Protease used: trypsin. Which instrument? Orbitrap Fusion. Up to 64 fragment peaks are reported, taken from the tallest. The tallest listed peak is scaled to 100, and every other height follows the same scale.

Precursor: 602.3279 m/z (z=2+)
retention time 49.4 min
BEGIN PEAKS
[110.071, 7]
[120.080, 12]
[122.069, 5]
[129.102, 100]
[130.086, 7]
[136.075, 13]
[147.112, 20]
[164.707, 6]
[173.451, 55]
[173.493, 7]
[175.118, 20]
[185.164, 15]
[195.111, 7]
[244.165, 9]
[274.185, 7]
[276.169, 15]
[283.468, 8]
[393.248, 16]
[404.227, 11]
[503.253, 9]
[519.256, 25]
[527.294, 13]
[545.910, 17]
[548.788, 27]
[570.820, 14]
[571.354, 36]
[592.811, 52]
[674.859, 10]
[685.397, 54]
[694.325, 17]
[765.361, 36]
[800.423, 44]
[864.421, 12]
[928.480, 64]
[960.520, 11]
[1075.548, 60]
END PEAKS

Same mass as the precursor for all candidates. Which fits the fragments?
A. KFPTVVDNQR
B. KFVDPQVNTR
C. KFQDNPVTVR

(C)
Matched b and y fragment ions: 4 for A, 4 for B and 10 for C.

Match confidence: high, 99%
Annotation:
y1 175.118
y2 274.185
y5 571.354
y6 685.397
y7 800.423
y8 928.480
y9 1075.548
b2 276.169
b3 404.227
b4 519.256
immonium F 120.080